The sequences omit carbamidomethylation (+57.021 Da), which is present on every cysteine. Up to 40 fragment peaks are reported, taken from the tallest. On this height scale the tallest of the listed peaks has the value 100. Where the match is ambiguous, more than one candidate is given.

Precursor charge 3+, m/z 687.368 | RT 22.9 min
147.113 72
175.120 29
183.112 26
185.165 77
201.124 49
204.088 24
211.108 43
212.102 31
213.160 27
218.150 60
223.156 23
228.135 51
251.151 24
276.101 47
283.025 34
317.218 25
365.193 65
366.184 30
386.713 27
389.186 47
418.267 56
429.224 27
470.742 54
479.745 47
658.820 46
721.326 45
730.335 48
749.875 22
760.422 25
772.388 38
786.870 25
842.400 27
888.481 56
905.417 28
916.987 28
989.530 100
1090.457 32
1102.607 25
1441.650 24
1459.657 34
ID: VQHIQGHGTITGANEVTVAK - 0.99
Cleavages seen: 12 of 19 | Neutral mass: 2059.082 Da
Peaks accounted for:
147.113	y1
218.150	y2
317.218	y3
418.267	y4
760.422	y7
888.481	y9
989.530	y10
1102.607	y11
916.987	y18++
228.135	b2
365.193	b3
429.224	b8++
479.745	b9++
772.388	b15++
201.124	y2-NH3
211.108	b2-NH3
470.742	b9-H2O++
223.156	int HI-CO
251.151	int HI

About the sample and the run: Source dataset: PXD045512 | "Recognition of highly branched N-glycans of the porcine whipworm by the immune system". Sample origin: Trichuris suis. Protein digestion was performed with trypsin. The measurements were made on Q Exactive.